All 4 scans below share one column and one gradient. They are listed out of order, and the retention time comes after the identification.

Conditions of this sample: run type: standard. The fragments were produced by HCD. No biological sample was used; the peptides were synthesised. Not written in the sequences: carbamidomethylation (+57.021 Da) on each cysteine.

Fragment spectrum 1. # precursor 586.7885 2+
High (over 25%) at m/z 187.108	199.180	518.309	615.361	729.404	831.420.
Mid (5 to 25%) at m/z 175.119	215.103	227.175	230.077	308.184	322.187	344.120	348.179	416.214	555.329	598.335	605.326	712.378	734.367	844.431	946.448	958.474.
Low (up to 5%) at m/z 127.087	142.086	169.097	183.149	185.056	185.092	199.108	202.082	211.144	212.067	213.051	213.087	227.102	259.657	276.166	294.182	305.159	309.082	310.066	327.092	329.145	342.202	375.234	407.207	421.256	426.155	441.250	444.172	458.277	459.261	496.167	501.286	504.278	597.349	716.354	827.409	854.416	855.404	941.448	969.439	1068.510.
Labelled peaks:
175.119 → y1
187.108 → a2
202.082 → int(ND-CO)
215.103 → b2
230.077 → int(ND)
294.182 → int(PPV)
305.159 → y2-NH3
308.184 → y5^2
322.187 → y2
329.145 → b3
344.120 → int(NDN)
421.256 → y3
441.250 → int(PPVF)
444.172 → b4
501.286 → y4-NH3
518.309 → y4
598.335 → y5-NH3
615.361 → y5
712.378 → y6-NH3
729.404 → y6
827.409 → y7-NH3
844.431 → y7
941.448 → y8-NH3
958.474 → y8
Possible sequences:
#1 DVNDNPPVFR	99%
tR = 31.1 min

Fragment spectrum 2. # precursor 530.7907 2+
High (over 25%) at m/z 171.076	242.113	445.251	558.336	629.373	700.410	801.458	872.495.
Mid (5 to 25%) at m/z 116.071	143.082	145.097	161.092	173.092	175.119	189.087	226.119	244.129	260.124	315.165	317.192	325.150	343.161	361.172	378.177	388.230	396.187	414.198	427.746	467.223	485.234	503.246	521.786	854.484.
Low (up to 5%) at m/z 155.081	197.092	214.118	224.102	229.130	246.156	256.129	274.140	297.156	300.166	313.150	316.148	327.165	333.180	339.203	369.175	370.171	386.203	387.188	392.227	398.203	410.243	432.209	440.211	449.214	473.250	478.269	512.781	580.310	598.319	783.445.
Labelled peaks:
143.082 → int(AA)
145.097 → int(TA-CO)
155.081 → int(TA-H2O)
161.092 → a2
171.076 → b2-H2O
173.092 → int(TA)
175.119 → y1
189.087 → b2
214.118 → int(AAA)
226.119 → int(ATA-H2O)
229.130 → y2-NH3
242.113 → b3-H2O
244.129 → int(ATA)
246.156 → y2
256.129 → int(TAT-H2O)
260.124 → b3
274.140 → int(TAT)
300.166 → y3-NH3
315.165 → int(ATAA)
317.192 → y3
333.180 → a4
343.161 → b4-H2O
361.172 → b4
388.230 → y4
392.227 → y9-H2O^2
414.198 → b5-H2O
427.746 → y10-H2O^2
432.209 → b5
445.251 → y5
478.269 → y11-H2O^2
485.234 → b6-H2O
503.246 → b6
521.786 → precursor-H2O^2
558.336 → y6
598.319 → b7-H2O
629.373 → y7
700.410 → y8
783.445 → y9-H2O
801.458 → y9
854.484 → y10-H2O
872.495 → y10
Possible sequences:
#1 STATAALGAAAR	99%
tR = 24.7 min

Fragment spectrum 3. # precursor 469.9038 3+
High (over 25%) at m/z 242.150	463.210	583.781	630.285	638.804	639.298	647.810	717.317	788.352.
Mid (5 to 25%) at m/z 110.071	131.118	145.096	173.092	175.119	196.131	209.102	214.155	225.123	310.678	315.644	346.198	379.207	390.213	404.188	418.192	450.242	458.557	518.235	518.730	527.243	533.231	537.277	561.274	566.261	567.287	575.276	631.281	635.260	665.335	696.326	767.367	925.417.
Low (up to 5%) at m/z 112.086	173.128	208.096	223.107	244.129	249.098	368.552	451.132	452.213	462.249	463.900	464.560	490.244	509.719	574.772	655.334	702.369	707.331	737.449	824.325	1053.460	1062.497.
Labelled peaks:
110.071 → immonium H
112.086 → immonium R-NH3
175.119 → y1
209.102 → int(HA)
214.155 → a2
225.123 → b2-NH3
242.150 → b2
310.678 → b5^2
315.644 → y5^2
346.198 → b6^2
379.207 → int(IQH)
404.188 → y3
463.210 → y8^2
463.900 → precursor-H2O^3
518.235 → y9-H2O^2
518.730 → y9-NH3^2
527.243 → y9^2
533.231 → y4
574.772 → y10-H2O^2
583.781 → y10^2
630.285 → y5
638.804 → y11-H2O^2
639.298 → y11-NH3^2
647.810 → y11^2
717.317 → y6
788.352 → y7
925.417 → y8
Possible sequences:
#1 IQIQHASPENDR	99%
tR = 18.7 min

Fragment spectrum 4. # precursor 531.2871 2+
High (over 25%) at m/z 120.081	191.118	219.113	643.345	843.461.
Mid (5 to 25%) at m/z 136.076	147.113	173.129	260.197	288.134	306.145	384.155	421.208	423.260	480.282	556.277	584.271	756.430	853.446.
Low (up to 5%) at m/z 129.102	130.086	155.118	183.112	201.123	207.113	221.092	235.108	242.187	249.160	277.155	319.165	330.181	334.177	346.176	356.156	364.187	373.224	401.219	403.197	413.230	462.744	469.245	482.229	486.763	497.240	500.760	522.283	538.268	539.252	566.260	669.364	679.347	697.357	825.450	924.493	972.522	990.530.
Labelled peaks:
120.081 → immonium F
129.102 → y1-H2O
130.086 → y1-NH3
136.076 → immonium Y
147.113 → y1
173.129 → int(SL-CO)
183.112 → int(SL-H2O)
191.118 → a2
201.123 → int(SL)
207.113 → int(FS-CO)
219.113 → b2
221.092 → int(YG)
235.108 → int(FS)
242.187 → y2-H2O
249.160 → int(LY-CO)
260.197 → y2
277.155 → int(LY)
288.134 → b3-H2O
306.145 → b3
334.177 → int(LYG)
346.176 → int(SLY-H2O)
364.187 → int(SLY)
384.155 → int(YGY)
401.219 → b4-H2O
413.230 → y7-H2O^2
421.208 → int(SLYG)
423.260 → y3
480.282 → y4
486.763 → y8-H2O^2
497.240 → int(LYGY)
522.283 → precursor-H2O^2
643.345 → y5
756.430 → y6
825.450 → y7-H2O
843.461 → y7
972.522 → y8-H2O
990.530 → y8
Possible sequences:
#1 AFSLYGYLK	99%
tR = 46.3 min